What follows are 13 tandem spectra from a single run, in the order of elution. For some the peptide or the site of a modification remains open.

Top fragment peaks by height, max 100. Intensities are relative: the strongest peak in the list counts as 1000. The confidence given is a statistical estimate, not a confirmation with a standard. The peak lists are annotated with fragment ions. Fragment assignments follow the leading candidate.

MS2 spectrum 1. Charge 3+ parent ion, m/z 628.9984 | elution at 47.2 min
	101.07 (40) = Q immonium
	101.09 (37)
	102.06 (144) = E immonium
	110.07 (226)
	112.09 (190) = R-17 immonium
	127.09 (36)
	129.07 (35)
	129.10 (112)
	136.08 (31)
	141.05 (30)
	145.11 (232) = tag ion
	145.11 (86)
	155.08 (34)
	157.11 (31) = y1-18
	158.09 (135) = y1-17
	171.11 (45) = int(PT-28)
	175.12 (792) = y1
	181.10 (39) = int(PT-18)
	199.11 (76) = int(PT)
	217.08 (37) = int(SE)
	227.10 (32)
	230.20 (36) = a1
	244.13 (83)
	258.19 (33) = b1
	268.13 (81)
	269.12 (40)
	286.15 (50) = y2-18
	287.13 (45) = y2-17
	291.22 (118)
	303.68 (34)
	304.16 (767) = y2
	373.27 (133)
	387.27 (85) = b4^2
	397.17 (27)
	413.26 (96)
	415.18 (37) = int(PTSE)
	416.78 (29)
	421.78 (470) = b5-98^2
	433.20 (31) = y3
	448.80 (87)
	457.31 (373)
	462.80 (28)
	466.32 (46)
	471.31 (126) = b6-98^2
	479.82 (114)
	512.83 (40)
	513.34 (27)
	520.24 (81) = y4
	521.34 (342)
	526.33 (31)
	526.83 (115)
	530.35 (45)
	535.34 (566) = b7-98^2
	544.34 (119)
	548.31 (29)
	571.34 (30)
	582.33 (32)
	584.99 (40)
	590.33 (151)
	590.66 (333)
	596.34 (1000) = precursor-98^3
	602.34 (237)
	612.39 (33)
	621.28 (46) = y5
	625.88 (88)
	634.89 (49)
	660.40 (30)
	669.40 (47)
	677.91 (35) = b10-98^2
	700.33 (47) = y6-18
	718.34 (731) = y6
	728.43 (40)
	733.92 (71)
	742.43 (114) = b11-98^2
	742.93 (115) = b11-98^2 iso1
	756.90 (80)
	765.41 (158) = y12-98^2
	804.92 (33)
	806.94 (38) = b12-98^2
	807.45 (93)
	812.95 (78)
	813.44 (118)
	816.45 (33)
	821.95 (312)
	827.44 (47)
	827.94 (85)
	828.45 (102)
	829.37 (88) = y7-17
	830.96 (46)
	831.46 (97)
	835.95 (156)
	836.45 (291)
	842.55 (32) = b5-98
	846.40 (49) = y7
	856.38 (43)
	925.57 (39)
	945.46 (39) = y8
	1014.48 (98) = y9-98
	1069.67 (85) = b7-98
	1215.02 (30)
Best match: [iTRAQ4plex]-ISRK[iTRAQ4plex]S[Phospho]VQPTSEER
Probability correct: 98%

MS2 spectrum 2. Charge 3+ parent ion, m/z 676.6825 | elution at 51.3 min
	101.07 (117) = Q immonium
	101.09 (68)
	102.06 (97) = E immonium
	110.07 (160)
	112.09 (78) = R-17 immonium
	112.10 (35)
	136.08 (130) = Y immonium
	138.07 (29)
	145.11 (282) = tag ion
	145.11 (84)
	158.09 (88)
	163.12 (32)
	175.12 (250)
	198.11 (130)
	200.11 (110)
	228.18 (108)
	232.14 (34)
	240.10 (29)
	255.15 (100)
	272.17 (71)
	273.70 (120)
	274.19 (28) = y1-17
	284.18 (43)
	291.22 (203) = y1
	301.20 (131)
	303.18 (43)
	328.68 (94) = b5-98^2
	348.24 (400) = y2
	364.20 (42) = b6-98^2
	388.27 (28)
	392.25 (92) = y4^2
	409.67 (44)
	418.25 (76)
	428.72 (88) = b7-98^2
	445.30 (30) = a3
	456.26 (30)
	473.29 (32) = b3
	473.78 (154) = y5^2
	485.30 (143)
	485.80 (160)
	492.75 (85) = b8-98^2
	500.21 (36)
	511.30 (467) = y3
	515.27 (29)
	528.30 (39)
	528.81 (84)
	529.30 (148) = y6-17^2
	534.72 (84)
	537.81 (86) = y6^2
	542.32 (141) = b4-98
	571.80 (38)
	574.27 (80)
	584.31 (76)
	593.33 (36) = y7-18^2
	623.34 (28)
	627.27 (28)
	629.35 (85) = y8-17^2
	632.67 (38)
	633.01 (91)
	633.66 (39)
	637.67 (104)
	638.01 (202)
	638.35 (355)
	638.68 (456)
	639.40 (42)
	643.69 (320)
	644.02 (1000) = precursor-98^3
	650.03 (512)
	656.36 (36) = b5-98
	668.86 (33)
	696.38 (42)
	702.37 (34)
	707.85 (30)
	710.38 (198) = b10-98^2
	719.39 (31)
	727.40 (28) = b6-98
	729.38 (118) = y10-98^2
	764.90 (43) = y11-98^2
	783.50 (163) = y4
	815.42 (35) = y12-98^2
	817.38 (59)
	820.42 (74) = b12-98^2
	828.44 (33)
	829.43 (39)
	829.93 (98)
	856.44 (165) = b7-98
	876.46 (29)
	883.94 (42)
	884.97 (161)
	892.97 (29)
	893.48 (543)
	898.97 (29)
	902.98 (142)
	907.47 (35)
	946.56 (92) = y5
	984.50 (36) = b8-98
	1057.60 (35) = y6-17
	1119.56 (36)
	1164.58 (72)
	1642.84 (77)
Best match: [iTRAQ4plex]-RTAS[Phospho]NAEQYK[iTRAQ4plex]YGK[iTRAQ4plex]
Probability correct: 98%

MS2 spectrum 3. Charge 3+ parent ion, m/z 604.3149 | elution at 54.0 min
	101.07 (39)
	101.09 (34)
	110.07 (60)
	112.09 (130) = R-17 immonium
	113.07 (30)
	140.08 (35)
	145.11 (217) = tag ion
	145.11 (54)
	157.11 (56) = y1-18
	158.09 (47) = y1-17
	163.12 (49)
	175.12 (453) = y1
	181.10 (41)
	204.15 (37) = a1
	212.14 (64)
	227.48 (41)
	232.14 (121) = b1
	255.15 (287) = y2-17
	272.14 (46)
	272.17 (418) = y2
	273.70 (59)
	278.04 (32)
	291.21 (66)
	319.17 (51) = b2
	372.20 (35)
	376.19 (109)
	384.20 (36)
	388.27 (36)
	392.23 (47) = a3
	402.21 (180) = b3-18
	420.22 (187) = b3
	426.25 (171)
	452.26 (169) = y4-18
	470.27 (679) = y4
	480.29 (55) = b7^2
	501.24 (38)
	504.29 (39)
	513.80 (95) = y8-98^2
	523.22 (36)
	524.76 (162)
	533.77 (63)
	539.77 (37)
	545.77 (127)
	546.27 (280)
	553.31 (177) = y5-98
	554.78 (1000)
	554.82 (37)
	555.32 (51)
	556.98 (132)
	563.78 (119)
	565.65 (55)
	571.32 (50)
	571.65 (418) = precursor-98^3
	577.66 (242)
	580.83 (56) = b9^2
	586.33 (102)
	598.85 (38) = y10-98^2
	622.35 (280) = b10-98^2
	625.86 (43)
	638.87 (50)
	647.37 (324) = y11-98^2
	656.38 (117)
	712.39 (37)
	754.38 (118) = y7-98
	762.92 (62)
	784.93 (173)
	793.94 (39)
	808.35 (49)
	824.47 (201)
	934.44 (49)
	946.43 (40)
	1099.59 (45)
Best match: [iTRAQ4plex]-SSTPGLK[iTRAQ4plex]SNT[Phospho]PTPR
Probability correct: 85%
Not ruled out: [iTRAQ4plex]-SSTPGLK[iTRAQ4plex]S[Phospho]NTPTPR (prob. 15%)

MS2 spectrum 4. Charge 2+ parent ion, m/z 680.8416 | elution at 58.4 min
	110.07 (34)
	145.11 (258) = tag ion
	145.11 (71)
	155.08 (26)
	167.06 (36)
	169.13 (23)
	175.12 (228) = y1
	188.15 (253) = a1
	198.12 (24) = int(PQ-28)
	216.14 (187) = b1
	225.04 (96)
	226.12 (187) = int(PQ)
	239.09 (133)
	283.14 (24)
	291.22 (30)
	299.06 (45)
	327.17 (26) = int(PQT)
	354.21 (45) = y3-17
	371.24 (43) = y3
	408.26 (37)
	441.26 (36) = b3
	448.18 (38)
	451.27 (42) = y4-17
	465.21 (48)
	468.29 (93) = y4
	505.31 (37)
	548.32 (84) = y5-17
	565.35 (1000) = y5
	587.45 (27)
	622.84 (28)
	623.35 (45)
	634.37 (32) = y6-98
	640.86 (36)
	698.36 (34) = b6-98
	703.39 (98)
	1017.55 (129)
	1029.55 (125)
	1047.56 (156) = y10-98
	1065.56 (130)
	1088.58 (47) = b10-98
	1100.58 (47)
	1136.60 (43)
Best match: [iTRAQ4plex]-APQTSS[Phospho]PPPVR
Probability correct: 90%
Not ruled out: [iTRAQ4plex]-APQTS[Phospho]SPPPVR (prob. 5%)

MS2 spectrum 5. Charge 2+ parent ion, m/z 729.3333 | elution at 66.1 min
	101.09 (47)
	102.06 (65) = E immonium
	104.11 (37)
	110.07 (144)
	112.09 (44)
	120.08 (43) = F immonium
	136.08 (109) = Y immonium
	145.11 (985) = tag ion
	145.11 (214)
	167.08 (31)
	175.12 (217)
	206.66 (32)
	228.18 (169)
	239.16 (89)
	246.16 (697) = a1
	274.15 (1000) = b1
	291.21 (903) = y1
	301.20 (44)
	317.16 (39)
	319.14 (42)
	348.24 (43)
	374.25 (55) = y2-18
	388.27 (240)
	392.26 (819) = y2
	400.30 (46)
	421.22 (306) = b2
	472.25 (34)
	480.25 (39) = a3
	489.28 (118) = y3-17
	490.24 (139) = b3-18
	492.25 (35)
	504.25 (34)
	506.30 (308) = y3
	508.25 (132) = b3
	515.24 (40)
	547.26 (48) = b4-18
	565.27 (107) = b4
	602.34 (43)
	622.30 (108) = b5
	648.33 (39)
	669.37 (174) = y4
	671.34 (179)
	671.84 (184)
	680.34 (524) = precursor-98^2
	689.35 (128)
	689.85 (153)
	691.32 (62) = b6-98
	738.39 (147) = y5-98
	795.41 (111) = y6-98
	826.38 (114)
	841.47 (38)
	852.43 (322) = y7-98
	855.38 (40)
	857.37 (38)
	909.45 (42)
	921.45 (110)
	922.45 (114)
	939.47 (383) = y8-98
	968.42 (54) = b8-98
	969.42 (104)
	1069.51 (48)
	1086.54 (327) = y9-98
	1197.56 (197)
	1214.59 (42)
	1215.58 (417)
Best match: [iTRAQ4plex]-EFSGGS[Phospho]YNTK[iTRAQ4plex]
Probability correct: 99%

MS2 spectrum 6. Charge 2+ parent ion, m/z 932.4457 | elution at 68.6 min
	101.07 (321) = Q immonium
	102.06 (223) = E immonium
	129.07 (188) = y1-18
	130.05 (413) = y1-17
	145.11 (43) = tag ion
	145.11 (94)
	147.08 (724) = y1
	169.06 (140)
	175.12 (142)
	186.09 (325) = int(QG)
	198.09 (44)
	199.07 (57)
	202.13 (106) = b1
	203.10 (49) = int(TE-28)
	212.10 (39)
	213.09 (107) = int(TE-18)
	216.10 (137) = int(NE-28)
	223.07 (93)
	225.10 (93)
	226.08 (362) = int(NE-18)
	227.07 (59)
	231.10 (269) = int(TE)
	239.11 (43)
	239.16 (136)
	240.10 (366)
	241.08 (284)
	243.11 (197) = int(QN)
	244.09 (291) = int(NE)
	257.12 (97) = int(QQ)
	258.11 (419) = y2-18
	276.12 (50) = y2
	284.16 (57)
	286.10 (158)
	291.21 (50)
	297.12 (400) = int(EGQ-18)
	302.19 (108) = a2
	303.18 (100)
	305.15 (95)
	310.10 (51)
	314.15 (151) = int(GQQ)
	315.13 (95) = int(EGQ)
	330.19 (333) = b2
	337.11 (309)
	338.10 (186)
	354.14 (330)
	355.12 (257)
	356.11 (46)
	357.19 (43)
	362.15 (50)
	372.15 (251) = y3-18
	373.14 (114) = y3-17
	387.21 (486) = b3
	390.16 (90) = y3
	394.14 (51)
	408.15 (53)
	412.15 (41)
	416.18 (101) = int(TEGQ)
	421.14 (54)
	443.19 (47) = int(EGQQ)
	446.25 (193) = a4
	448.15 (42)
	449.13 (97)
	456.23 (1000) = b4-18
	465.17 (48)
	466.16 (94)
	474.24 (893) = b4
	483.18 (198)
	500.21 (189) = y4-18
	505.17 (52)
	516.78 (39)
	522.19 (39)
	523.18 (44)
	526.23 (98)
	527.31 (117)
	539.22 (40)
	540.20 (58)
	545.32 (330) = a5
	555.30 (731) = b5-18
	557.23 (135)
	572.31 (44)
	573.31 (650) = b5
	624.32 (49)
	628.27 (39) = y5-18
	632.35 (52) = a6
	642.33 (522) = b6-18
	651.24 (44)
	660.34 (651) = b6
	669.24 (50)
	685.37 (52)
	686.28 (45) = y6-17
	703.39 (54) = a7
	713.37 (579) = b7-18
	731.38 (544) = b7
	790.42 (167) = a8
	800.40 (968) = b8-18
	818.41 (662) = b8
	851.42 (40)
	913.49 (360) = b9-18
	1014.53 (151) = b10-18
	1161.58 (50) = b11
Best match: [iTRAQ4plex]-GQGSVSASITEGQQNEQ
Probability correct: 99%

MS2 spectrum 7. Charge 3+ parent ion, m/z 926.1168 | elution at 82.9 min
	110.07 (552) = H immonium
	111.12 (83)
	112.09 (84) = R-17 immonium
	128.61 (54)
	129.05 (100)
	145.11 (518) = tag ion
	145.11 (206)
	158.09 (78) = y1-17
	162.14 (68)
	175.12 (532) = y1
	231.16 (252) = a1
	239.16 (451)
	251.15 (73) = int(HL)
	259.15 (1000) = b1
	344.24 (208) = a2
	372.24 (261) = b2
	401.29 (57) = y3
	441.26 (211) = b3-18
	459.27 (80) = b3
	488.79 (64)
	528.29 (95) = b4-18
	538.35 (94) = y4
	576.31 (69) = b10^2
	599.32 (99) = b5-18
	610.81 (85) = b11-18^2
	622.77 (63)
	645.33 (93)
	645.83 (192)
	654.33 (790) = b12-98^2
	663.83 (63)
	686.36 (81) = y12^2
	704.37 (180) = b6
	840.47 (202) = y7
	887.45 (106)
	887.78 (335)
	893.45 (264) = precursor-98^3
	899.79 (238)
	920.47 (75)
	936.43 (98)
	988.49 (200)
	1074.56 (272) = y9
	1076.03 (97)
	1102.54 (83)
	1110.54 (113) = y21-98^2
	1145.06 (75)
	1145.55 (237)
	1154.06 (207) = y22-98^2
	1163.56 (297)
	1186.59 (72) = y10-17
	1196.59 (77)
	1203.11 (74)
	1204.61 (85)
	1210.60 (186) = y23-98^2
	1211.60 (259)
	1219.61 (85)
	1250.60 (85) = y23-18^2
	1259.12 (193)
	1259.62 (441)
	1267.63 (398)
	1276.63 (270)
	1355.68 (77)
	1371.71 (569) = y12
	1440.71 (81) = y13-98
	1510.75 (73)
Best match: [iTRAQ4plex]-NLSSASHGPRSS[Phospho]PAEFSSSQHLLR
Probability correct: 95%

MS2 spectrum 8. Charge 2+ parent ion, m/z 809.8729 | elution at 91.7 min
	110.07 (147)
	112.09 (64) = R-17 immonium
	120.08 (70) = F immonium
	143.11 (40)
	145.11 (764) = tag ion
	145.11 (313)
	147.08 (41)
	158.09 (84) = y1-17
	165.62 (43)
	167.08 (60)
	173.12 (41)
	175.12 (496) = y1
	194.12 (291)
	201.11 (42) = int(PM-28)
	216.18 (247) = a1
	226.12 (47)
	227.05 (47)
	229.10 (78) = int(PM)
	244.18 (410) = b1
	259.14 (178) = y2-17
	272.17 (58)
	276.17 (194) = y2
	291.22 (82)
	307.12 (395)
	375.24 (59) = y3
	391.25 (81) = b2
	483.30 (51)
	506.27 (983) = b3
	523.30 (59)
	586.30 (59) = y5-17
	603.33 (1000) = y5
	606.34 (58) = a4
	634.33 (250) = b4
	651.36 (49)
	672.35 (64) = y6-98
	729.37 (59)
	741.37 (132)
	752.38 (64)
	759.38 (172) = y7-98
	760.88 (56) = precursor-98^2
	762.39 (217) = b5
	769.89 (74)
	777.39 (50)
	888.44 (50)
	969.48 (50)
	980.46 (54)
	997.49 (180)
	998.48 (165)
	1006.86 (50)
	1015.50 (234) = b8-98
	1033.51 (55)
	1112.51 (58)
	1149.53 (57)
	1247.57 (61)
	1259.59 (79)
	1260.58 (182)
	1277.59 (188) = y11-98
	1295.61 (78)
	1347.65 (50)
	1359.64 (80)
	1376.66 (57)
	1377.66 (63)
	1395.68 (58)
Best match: [iTRAQ4plex]-VFDQQSS[Phospho]PMVTR
Probability correct: 95%

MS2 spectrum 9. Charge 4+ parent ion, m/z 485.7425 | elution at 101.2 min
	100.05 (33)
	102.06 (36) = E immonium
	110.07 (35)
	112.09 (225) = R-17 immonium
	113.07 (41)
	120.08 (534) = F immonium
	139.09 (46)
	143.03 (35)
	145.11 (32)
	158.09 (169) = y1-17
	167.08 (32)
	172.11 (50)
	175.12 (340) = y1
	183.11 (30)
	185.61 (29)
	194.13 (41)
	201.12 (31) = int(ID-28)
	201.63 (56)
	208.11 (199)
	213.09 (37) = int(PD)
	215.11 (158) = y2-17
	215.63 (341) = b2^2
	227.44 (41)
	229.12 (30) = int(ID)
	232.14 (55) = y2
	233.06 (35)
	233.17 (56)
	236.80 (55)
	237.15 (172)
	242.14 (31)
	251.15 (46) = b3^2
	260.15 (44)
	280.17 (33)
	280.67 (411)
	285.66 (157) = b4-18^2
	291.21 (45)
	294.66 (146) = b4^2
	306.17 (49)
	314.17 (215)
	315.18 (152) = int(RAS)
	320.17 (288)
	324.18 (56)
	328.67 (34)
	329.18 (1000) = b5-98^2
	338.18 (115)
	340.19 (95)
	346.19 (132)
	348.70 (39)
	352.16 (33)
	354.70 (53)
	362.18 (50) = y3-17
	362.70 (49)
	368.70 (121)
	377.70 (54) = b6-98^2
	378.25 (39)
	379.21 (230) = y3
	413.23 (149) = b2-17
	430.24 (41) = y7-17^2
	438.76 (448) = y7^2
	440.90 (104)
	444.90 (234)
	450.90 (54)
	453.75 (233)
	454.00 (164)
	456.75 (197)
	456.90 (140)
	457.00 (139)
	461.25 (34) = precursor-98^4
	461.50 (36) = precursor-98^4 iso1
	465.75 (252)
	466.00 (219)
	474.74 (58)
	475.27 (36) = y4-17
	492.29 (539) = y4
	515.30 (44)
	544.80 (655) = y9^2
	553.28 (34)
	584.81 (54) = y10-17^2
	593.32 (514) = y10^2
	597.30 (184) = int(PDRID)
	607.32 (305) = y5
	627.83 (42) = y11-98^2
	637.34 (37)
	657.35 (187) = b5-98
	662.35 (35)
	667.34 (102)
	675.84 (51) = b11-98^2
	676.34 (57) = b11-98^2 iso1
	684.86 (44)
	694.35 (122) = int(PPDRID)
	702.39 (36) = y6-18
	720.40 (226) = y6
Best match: [iTRAQ4plex]-ERASS[Phospho]PPDRIDIFGR
Probability correct: 90%
Not ruled out: [iTRAQ4plex]-ERAS[Phospho]SPPDRIDIFGR (prob. 5%)

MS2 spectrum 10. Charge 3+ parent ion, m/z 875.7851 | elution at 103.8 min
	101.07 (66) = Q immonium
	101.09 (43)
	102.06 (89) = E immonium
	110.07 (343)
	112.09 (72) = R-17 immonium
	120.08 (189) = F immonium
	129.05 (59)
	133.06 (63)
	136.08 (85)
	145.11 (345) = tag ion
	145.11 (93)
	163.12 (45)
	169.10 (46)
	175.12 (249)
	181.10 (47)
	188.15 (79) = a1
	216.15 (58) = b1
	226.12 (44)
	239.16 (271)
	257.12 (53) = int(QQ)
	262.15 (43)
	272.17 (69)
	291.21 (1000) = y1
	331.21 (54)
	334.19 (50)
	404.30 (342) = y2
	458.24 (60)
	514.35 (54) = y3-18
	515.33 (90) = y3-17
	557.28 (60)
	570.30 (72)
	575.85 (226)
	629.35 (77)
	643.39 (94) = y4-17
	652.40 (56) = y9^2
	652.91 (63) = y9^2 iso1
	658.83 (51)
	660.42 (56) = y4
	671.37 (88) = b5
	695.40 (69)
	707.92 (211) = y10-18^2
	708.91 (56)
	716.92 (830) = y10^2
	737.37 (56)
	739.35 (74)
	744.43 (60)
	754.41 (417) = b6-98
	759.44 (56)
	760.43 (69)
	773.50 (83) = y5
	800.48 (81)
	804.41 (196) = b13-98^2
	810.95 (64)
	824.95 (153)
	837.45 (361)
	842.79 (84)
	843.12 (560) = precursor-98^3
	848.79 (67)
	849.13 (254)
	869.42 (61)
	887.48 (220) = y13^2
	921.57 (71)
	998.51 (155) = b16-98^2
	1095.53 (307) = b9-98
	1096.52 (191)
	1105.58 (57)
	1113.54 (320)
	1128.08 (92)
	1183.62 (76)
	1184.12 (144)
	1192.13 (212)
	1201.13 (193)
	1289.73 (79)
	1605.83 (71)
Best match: [iTRAQ4plex]-AQNGRT[Phospho]PEDERNLFIQQIK[iTRAQ4plex]
Probability correct: 99%

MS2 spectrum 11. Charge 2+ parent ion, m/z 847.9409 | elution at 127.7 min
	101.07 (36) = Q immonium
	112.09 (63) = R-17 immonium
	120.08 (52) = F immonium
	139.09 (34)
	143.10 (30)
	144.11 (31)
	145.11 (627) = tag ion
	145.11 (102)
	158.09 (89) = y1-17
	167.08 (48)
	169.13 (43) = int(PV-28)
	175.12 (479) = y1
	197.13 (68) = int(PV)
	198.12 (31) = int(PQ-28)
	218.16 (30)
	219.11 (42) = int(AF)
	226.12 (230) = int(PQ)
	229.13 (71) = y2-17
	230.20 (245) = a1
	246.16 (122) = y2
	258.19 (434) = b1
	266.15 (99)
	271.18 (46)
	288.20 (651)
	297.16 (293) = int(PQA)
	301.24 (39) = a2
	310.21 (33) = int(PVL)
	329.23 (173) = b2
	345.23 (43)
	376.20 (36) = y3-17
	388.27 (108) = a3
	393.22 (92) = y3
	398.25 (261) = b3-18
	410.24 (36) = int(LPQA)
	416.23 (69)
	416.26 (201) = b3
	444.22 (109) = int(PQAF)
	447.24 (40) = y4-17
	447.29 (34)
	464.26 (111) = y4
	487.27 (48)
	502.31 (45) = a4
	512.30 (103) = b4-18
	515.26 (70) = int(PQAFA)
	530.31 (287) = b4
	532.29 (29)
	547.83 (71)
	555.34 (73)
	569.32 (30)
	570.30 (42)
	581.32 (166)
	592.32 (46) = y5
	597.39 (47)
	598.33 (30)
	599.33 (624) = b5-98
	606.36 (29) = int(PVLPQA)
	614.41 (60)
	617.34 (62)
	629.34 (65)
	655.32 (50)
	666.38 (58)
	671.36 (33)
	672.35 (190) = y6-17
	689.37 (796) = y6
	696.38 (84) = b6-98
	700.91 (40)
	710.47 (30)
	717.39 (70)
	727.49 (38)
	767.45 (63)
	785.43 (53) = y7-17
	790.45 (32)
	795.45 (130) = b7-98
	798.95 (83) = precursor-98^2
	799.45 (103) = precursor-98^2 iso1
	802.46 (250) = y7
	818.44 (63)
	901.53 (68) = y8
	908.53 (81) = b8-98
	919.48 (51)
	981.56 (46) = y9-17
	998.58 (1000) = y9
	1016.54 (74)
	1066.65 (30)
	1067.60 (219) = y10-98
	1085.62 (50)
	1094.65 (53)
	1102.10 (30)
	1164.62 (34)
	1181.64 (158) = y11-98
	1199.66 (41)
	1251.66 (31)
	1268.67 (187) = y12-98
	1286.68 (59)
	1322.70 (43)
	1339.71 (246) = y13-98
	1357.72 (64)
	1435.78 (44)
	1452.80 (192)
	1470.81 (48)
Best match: [iTRAQ4plex]-LASNS[Phospho]PVLPQAFAR
Probability correct: 99%

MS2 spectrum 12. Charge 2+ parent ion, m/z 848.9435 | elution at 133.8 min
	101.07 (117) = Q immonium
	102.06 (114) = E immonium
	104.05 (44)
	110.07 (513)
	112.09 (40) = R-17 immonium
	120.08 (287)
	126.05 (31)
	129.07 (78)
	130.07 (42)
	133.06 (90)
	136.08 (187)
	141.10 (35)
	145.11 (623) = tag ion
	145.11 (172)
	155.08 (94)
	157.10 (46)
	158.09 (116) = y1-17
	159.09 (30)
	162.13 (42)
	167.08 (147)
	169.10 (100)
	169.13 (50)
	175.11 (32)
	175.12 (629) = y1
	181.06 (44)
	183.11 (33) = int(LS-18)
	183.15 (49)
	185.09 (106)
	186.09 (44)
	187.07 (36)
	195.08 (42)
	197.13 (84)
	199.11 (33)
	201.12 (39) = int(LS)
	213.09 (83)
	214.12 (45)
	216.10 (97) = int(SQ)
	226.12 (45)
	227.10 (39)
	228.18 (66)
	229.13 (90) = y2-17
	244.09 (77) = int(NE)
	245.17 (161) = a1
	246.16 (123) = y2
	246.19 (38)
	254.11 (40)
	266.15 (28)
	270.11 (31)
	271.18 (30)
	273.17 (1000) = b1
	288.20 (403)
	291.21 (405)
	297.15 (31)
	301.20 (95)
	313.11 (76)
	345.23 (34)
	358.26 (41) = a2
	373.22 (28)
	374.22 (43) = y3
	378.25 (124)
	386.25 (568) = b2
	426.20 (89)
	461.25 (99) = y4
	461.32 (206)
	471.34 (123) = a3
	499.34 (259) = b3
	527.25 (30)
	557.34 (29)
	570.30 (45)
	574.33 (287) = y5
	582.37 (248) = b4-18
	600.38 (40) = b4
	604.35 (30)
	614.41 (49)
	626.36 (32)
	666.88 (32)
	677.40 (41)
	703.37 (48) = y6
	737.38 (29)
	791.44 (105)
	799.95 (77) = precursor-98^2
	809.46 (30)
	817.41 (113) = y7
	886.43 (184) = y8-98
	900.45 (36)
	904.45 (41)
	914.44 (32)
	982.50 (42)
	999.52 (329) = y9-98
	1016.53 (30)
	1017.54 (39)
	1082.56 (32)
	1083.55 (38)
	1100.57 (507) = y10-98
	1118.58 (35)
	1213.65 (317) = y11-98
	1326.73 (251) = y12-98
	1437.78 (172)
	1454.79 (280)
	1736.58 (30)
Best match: [iTRAQ4plex]-QLLTLS[Phospho]NELSQAR
Probability correct: 85%
Not ruled out: [iTRAQ4plex]-QLLT[Phospho]LSNELSQAR (prob. 10%)

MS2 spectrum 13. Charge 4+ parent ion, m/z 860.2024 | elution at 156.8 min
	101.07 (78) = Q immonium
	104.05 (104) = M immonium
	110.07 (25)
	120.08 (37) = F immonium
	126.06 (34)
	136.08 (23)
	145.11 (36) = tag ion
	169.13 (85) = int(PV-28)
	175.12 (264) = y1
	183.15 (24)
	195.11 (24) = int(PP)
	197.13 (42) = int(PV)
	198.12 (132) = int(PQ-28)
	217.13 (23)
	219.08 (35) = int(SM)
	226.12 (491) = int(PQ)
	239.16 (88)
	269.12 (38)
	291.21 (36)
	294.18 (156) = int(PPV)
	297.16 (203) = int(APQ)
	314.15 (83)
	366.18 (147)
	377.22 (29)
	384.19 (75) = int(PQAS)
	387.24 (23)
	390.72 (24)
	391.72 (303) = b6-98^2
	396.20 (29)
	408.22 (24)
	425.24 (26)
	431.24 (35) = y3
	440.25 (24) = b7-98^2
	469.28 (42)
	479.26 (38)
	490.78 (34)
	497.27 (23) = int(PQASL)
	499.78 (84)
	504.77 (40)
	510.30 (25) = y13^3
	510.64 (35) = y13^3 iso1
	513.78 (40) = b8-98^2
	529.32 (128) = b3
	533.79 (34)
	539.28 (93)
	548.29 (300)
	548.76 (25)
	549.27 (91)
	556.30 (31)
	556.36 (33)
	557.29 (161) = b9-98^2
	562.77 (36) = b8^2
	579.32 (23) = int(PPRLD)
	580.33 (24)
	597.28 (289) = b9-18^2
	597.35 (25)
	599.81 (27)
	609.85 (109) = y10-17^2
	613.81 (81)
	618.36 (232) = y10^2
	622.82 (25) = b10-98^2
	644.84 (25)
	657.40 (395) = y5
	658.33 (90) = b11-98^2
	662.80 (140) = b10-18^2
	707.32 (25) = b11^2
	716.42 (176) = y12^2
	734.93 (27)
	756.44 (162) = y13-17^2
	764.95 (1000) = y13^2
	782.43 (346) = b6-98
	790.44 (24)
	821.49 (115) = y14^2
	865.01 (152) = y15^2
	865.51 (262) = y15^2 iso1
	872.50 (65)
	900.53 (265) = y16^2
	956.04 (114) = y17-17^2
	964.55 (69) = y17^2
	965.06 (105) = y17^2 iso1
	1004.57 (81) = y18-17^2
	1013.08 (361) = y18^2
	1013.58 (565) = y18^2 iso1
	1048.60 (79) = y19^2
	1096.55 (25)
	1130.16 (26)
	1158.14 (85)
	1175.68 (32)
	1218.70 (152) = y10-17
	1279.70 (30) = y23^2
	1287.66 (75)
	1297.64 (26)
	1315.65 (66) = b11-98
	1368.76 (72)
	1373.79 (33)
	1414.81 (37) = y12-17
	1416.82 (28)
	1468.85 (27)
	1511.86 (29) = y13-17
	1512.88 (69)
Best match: [iTRAQ4plex]-VERPSS[Phospho]PFSMAPQASLPPVPPRLDLLQQR
Probability correct: 80%
Not ruled out: [iTRAQ4plex]-VERPS[Phospho]SPFSMAPQASLPPVPPRLDLLQQR (prob. 15%)

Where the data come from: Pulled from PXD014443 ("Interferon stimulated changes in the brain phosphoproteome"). Sampled organism(s): Mus musculus. Sample details: material: primary astrocytes; extract: singly phosphorylated peptides; fraction: 2. The enzyme used for digestion was trypsin. Note that the instrument was Q Exactive.